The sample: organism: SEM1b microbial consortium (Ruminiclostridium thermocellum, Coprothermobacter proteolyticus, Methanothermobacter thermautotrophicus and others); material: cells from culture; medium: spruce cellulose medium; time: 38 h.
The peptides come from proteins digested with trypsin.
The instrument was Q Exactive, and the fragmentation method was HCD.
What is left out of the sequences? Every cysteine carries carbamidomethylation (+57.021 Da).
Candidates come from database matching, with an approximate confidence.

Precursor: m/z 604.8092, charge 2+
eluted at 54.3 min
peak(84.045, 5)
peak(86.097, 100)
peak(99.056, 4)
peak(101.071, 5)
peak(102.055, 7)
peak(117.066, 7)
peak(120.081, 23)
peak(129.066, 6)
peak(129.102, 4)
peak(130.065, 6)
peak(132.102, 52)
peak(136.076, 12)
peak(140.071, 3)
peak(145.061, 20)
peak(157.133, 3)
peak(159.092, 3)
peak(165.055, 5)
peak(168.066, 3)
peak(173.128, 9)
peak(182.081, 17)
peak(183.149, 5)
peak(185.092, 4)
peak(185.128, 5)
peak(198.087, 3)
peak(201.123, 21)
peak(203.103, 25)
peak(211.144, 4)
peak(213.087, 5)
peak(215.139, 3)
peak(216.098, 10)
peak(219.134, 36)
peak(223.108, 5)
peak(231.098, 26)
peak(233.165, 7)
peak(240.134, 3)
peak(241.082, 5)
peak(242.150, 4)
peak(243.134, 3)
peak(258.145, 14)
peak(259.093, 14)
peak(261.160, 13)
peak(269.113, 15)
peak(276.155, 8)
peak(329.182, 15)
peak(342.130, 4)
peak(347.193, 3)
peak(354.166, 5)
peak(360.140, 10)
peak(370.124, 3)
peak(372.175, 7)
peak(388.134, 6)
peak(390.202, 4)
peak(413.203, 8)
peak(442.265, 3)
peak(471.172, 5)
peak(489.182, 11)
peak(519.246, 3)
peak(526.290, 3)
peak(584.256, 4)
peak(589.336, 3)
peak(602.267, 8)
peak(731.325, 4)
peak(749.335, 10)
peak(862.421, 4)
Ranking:
* TEEEIFLAGSL	99%
Elemental formula: C54H85N11O20 | Bonds covered: 9 of 10 | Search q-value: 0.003 | Protein match: L-threonine 3-dehydrogenase Tdh (tdh, L7VMY8) | Protein positions: 185-195 | Specificity: one end was not made by the enzyme
Assignments:
- imm(L/I), 86.097
- y1, 132.102
- y2, 219.134
- b2, 231.098
- a2, 203.103
- imm(F), 120.081
- y2-H2O, 201.123
- internal GS, 145.061
- y4-H2O, 329.182
- y3-H2O, 258.145
- internal EE, 259.093
- internal IF, 261.160
- b4, 489.182
- internal AGS, 216.098
- b3, 360.140
- b6, 749.335
- y3, 276.155
- b5, 602.267
- internal GS-CO, 117.066
- internal IF-CO, 233.165
- internal EEI, 372.175
- imm(E), 102.055
- internal AG, 129.066
- internal EEE, 388.134
- internal EE-H2O, 241.082
- internal EEI-H2O, 354.166
- b2-H2O, 213.087
- internal LA, 185.128
- imm(E-H2O), 84.045
- b4-H2O, 471.172
- internal AG-CO, 101.071
- b7, 862.421
- b3-H2O, 342.130
- b5-H2O, 584.256
- internal LAG, 242.150
- b6-H2O, 731.325
- internal EIF, 390.202
- internal EI, 243.134
- y4, 347.193
- internal EEE-H2O, 370.124
- internal LA-CO, 157.133
- internal AGS-H2O, 198.087
- internal EI-CO, 215.139
- y6-H2O, 589.336
- internal EEIF, 519.246
- y5-H2O, 442.265